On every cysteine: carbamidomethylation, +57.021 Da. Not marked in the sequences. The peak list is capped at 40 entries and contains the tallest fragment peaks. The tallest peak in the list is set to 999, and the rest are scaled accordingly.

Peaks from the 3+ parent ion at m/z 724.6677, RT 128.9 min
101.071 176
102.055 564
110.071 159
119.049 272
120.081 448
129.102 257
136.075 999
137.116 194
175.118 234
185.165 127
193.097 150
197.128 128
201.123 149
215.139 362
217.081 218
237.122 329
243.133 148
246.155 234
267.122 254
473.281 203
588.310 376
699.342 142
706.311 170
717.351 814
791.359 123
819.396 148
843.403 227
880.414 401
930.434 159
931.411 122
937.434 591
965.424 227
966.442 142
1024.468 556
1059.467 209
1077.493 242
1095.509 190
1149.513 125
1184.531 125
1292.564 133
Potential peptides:
1. ELEDRFASEASGYQ[Deamidated]DNIAR, 99%
Mods: deamidation on Q14; Error: +2.1 ppm; Backbone bonds with an ion: 11 of 18; Source protein: Desmin (DES, P17661); Protein positions: 351-369; Protein's organism: Homo sapiens; Observed mass: 2170.981 Da; Residues the ladder does not order: E1-L2, E3-D4, R5-E9, N16-I17
Explained peaks:
101.071 176 ?
102.055 564 a1
110.071 159 ?
119.049 272 ?
120.081 448 Imm-F
129.102 257 ?
136.075 999 Imm-Y
137.116 194 ?
175.118 234 y1
185.165 127 ?
193.097 150 ?
197.128 128 ?
201.123 149 ?
215.139 362 a2
217.081 218 SE internal
237.122 329 ?
243.133 148 b2
246.155 234 y2
267.122 254 ?
473.281 203 y4
588.310 376 y5
699.342 142 y6-H2O
706.311 170 ?
717.351 814 y6
791.359 123 ?
819.396 148 ?
843.403 227 y15++
880.414 401 y7
930.434 159 b8-H2O
931.411 122 b8-NH3
937.434 591 y8
965.424 227 y17++
966.442 142 ?
1024.468 556 y9
1059.467 209 b9-H2O
1077.493 242 b9
1095.509 190 y10
1149.513 125 ?
1184.531 125 ?
1292.564 133 b12

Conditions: Derived from Homo sapiens. Experimental condition: material: prostate tissue (FFPE radical prostatectomy); extract: whole cell protein extract, SAX fractionated; method: Super-SILAC spike-in reference, Q Exactive. Peptides were generated by digestion with trypsin. Dissociation method: HCD.